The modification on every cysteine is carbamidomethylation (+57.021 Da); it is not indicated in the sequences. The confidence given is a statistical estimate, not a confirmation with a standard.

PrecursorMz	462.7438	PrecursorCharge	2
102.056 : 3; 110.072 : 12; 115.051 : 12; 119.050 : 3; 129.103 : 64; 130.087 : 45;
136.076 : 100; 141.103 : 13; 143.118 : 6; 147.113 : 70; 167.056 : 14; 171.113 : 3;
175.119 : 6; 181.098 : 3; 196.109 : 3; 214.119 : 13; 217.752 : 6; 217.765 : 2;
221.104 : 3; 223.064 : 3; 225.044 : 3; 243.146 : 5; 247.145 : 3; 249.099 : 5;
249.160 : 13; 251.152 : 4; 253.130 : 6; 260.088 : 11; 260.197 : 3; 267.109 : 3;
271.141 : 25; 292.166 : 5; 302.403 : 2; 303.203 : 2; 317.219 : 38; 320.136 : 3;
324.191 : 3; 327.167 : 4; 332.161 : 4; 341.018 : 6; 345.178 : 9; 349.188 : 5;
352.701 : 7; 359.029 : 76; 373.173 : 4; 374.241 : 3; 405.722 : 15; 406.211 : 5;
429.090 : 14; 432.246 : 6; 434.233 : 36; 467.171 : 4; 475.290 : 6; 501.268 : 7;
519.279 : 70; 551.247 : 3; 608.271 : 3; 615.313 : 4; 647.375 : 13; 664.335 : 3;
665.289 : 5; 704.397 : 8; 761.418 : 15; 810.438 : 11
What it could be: {"KGYGSDGLK": "secure, 98%"}
Elemental formula: C40H65N11O14 | Calculated monoisotopic mass: 923.4712 Da | Precursor mass error: +1.9 ppm | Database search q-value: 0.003 | Termini: one end was not made by the enzyme
Marked peaks: 129.103: y1-H2O+ | 130.087: y1-NH3+ | 136.076: imm. Y | 143.118: internal GL-CO | 147.113: y1+ | 171.113: internal GL | 260.088: internal GSD | 260.197: y2+ | 317.219: y3+ | 332.161: b3-NH3+ | 349.188: b3+ | 373.173: internal SDGL | 406.211: b4+ | 432.246: y4+ | 501.268: y5-H2O+ | 519.279: y5+ | 608.271: b6+ | 665.289: b7+

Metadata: The specimen is from Homo sapiens. The study develops a data-independent acquisition workflow for antibody-enriched diGly (ubiquitin remnant) peptides and applies it to TNF signaling and the circadian ubiquitinome in human cell lines. Conditions of this sample: strain: U2OS; material: cells; treatment: MG132 (proteasome inhibitor); dose: 10 µM; time: 4 h; medium: DMEM with 10% fetal bovine serum; extract: diGly (K-ε-GG) antibody enrichment; fraction: pool P1. The enzyme used for digestion was trypsin. Precursors were fragmented using HCD; instrument: Q Exactive.